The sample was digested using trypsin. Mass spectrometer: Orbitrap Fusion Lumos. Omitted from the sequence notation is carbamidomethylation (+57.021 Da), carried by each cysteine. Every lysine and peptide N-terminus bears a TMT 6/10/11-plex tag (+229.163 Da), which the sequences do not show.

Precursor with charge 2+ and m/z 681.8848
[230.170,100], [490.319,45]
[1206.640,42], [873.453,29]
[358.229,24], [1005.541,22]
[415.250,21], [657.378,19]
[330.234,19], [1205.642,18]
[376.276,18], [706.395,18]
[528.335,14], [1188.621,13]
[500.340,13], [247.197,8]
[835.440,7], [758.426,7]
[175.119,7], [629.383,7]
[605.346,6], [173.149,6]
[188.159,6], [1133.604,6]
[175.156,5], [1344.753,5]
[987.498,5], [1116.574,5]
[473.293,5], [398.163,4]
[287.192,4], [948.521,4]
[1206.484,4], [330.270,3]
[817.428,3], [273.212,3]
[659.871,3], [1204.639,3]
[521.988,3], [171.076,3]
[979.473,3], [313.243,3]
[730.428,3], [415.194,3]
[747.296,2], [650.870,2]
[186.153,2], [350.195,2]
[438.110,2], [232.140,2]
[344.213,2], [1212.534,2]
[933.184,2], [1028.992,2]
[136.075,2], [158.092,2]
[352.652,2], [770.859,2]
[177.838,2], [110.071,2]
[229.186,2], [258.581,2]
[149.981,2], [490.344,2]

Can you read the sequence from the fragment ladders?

The neutral mass is 1361.755 Da for the 2+ precursor at m/z 681.8848.

y series from the C-terminal end, starting value H2O + H+ (19.018):
y1 376.276: +357.258 = K(+229.16)
y2 490.319: +114.043 = N
y3 605.346: +115.027 = D
y4 706.395: +101.049 = T
y5 835.440: +129.045 = E
y6 948.521: +113.081 = L/I
y7 1005.541: +57.020 = G
Difference between MH+ and the last y ion: 357.22 = Q with the terminal +229.16

For the b series, read from the N-terminus and start from a proton (1.007):
b1 358.229: +357.222 = Q with the terminal +229.16
b2 415.250: +57.021 = G
b3 528.335: +113.085 = L/I
b4 657.378: +129.043 = E
b5 758.426: +101.048 = T
b6 873.453: +115.027 = D
b7 987.498: +114.045 = N
(MH+ - H2O) less the final b ion: 357.25 = K(+229.16)

Spectrum assigned to QGLETDNK (calc. 1361.756 Da). The masses do not tell L from I, so that choice is not read from the ladders.

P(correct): 0.99
Marked peaks:
cleaved tag	230.170
y2	490.319
b6	873.453
b1	358.229
y7	1005.541
b2	415.250
b4	657.378
a1	330.234
y1	376.276
y4	706.395
b3	528.335
a3	500.340
y5	835.440
b5	758.426
a4	629.383
y3	605.346
b7	987.498
y2-NH3	473.293
y6	948.521
y5-H2O	817.428
a5	730.428